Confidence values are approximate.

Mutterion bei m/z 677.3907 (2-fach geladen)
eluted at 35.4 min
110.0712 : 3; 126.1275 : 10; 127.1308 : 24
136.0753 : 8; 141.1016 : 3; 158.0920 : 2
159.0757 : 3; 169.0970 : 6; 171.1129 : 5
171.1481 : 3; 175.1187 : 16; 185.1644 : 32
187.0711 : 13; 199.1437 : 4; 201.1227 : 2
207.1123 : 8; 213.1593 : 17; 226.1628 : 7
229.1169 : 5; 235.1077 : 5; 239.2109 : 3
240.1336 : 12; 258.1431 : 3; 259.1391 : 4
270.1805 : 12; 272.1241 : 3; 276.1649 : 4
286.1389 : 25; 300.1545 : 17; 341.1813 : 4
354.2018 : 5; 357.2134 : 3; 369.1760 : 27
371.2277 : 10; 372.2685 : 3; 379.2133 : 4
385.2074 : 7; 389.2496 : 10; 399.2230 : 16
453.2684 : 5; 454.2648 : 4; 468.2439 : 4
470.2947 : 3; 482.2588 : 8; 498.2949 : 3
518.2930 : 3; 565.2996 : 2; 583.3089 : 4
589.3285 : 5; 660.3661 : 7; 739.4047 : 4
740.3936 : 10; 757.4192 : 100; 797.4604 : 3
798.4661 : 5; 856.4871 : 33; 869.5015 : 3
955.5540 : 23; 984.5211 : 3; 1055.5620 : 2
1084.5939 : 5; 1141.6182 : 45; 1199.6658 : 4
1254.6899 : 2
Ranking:
1. VLGEVVPAAEITR | 99%
Modified residues: none
Chemical formula: C60H104N16O19
Theoretical neutral mass: 1352.7664 Da
Precursor error: +0.4 ppm
Matched intensity: 81%
Bonds covered: 11 of 12
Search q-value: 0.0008
Protein: 3-isopropylmalate dehydrogenase (leuB, A0AA45L4A2)
Measured neutral mass: 1352.767 Da
Order not shown by the fragments: V1-L2
Peak annotations:
mz,ion
757.4192,y7
1141.6182,y11
856.4871,y8
185.1644,a2
369.1760,int. PAAE
286.1389,int. GEV
955.5540,y9
213.1593,b2
300.1545,int. LGE
399.2230,b4
175.1187,y1
187.0711,int. GE
240.1336,int. PAA
270.1805,b3
371.2277,a4
389.2496,y3
740.3936,y7-NH3
482.2588,int. PAAEI
660.3661,y6
385.2074,int. GEVV
169.0970,int. PA
229.1169,int. EV
171.1129,int. LG
589.3285,y5
1084.5939,y10
259.1391,y2-NH3
199.1437,int. VV
739.4047,y7-H2O
276.1649,y2
583.3089,int. PAAEIT
379.2133,y7^2
470.2947,a5
159.0757,int. GE-CO
141.1016,int. PA-CO
171.1481,int. VV-CO
498.2949,b5
272.1241,int. AAE
518.2930,y4
201.1227,int. EV-CO
158.0920,y1-NH3

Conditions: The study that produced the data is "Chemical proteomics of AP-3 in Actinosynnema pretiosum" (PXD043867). The sample originates from Actinosynnema pretiosum. The sample: strain: ATCC 31280; material: mycelium cell lysate; genotype: wild type; extract: photoaffinity probe pull-down, streptavidin enrichment; tmt mix: dead-YNE control probe (126) and QG-YNE AP-3 probe (127). The digesting enzyme was trypsin. Spectra from Orbitrap Fusion Lumos, fragmentation method HCD.